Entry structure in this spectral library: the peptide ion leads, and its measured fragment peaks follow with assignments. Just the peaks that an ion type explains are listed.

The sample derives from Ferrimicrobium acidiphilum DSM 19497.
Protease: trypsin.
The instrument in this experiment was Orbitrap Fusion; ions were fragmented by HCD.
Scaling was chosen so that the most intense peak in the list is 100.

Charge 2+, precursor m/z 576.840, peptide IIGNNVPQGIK
129.1024 1 y1-H2O
130.0859 1 y1-NH3
143.1183 1 int. IG-CO
147.1126 4 y1
171.1126 2 int. IG
199.1805 50 a2
227.1754 12 b2
283.1420 2 int. PQG
284.1969 6 b3
286.1155 3 int. GNN
317.2185 4 y3
385.1843 2 int. GNNV
396.2257 4 int. PQGI
445.2757 1 y4
495.2555 2 b5-NH3
520.2983 3 y10++
525.2982 3 y5-NH3
542.3298 57 y5
594.3282 1 b6-NH3
611.3538 1 b6
641.3980 7 y6
738.4102 1 y7-NH3
755.4398 7 y7
869.4825 6 y8
909.4784 9 y9-NH3
926.5049 100 y9
1022.5679 2 y10-NH3
1039.5862 9 y10
Posterior probability: 99%

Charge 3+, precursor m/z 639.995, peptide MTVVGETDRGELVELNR
175.1186 7 y1
205.1002 9 a2
215.0845 17 b2-H2O
233.0945 13 b2
314.1533 21 b3-H2O
332.1639 9 b3
403.2386 5 a4
431.2328 5 b4
531.2904 4 y4
543.3098 5 y9++
651.3463 10 y11++
715.8651 8 y12++
743.4456 4 y6
744.3777 98 y13++
744.8790 100 y13++ iso1
785.3939 4 y14-NH3++
793.9117 77 y14++
794.4121 94 y14++ iso1
843.4464 67 y15++
843.9483 76 y15++ iso1
893.9705 30 y16++
Posterior probability: 99%

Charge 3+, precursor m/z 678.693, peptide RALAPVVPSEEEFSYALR
412.2717 8 b4
443.1797 7 int. PSEE
522.3060 7 y4
572.2248 8 int. PSEEE
580.3959 5 a6
608.3892 53 b6
609.3384 11 y5
655.3090 8 y11-H2O++
664.3145 66 y11++
707.4581 100 b7
756.4026 19 y6
885.4512 14 y7
1014.4943 16 y8
1143.5343 16 y9
1230.5640 21 y10
1327.6196 48 y11
Posterior probability: 99%